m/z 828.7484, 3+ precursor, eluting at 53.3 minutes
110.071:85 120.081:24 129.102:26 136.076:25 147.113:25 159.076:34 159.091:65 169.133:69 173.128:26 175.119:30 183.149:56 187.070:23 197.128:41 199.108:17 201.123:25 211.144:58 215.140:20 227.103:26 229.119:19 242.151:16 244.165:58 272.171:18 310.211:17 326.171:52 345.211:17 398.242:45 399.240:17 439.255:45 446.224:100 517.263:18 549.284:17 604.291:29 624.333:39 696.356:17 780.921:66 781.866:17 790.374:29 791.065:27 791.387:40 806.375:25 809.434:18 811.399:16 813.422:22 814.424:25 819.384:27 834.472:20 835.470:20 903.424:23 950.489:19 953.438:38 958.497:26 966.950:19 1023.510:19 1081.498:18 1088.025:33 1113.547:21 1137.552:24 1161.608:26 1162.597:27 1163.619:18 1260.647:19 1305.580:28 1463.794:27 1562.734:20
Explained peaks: y4 at 446.224 | H immonium at 110.071 | PV-CO internal at 169.133 | W immonium at 159.091 | b2 at 211.144 | a2 at 183.149 | PVE internal at 326.171 | b4 at 439.255 | PV internal at 197.128 | y8 at 953.438 | SA internal at 159.076 | y19(2+) at 1088.025 | y7 at 790.374 | y6 at 604.291 | y11 at 1305.580 | y1-H2O at 129.102 | LS-CO internal at 173.128 | LS internal at 201.123 | Y immonium at 136.076 | y1 at 147.113 | y20(2+) at 1137.552 | y14 at 1562.734 | y17(2+) at 966.950 | VE internal at 229.119 | y18(2+) at 1023.510 | b7 at 809.434 | y9 at 1081.498 | y5 at 517.263 | y14(2+) at 781.866 | b3 at 310.211 | PVELQE internal at 696.356 | LQ internal at 242.151
What it could be:
1. LPVELQELSGLSHQYWSAPSDK: 99%
Modified residues: none; Chemical formula: C112H170N28O36; Calculated mass: 2483.2333 Da; Error: -4.0 ppm; Bonds covered: 14 of 21; From protein: DNA repair nuclease/redox regulator APEX1 (APEX1, P23196); Protein positions: 104-125; Order not fixed by the main ion series: L1-P2, Q6-E7, S9-L11, S12-H13, P19-D21

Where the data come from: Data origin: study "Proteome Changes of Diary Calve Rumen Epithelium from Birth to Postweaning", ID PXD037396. The sample was sourced from Bos taurus. Protease for the digest: trypsin. The instrument in this experiment was Q Exactive HF; ions were fragmented by HCD.